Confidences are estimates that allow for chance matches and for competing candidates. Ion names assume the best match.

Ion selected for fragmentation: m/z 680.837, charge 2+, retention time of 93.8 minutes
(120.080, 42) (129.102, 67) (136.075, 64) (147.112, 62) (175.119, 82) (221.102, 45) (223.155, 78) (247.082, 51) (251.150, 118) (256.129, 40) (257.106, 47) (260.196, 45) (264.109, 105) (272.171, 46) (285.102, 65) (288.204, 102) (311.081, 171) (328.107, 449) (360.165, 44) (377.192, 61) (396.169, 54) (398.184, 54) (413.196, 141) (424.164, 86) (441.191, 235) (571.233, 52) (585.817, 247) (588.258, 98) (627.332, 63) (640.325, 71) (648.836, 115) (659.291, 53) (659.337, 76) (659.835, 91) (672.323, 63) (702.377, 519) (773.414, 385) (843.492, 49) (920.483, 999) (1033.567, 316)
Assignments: 175.119 [y1] | 288.204 [y2] | 702.377 [y6] | 773.414 [y7] | 920.483 [y8] | 1033.567 [y9] | 585.817 [y10++] | 328.107 [b2] | 441.191 [b3] | 588.258 [b4] | 659.291 [b5] | 264.109 [b2-CH4SO] | 377.192 [b3-CH4SO] | 413.196 [a3] | 648.836 [precursor-CH4SO++] | 672.323 [precursor-NH3++] | 223.155 [internal-HL-CO] | 251.150 [internal-HL] | 256.129 [internal-APS] | 120.080 [F immonium]
Best hit: [Carbamyl]-M[Oxidation]HLFAPSTELR [0.90]
Modifications: carbamylation on the N-terminus and oxidation on M1
Cleavages seen: 7 of 10
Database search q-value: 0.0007
Observed mass: 1359.659 Da
Stretches of unproven order: P6-E9

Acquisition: Label-free metaproteomics of stool microbes from healthy volunteers and ulcerative colitis patients, run in parallel with 16S rRNA sequencing, to find proteins differing between the groups. A subset of samples was also enriched with a biotinylated fluorophosphonate probe to profile active serine hydrolases. Proteins were proteolysed with trypsin. Setup: Orbitrap Fusion, HCD.